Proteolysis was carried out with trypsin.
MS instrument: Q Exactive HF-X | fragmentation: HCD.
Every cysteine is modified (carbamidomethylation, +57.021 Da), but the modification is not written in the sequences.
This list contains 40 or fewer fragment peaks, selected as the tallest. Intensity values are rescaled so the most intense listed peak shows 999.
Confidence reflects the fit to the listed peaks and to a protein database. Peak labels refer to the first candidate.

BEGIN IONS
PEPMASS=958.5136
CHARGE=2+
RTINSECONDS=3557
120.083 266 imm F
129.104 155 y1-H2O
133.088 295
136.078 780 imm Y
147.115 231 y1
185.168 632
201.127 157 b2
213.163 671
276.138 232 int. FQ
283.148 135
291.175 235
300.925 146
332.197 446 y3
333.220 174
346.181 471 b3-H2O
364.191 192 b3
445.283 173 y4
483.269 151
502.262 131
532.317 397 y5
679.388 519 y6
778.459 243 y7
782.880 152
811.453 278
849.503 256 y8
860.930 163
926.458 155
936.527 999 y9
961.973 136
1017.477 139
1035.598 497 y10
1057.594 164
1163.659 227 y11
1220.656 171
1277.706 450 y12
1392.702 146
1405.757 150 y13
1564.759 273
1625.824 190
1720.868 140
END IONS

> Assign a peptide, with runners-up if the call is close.
ISYFQNQVSAVFSLGQK
Estimated confidence: almost certain, 99%

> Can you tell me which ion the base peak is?
The ion y9 accounts for m/z 936.527: the last 9 residues (SAVFSLGQK), charge 1+.

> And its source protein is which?
Threonylcarbamoyl-AMP synthase (CKN69_01320, A0A7Z8D0W4, Carnobacterium divergens), residues 270 to 286.